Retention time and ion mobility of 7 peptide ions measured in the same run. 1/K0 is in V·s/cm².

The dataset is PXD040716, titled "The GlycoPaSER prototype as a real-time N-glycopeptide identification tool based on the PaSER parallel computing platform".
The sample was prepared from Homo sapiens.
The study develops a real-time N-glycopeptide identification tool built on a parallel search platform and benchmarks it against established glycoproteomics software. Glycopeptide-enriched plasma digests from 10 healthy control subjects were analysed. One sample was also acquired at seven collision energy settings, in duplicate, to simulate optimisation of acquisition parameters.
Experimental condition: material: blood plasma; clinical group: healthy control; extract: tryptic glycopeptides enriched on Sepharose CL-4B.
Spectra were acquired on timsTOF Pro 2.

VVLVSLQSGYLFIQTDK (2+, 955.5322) RT 20.5 min; 1/K0 = 1.119
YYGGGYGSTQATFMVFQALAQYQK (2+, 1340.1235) RT 22.6 min; 1/K0 = 1.285
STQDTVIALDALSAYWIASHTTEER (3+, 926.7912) RT 23.1 min; 1/K0 = 1.203
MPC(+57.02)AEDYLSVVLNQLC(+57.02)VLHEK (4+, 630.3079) RT 24.1 min; 1/K0 = 0.881
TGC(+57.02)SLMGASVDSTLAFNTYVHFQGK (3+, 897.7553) RT 19.1 min; 1/K0 = 1.110
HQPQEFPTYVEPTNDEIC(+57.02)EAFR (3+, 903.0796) RT 16.5 min; 1/K0 = 0.948
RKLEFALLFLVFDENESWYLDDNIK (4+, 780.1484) RT 25.5 min; 1/K0 = 0.870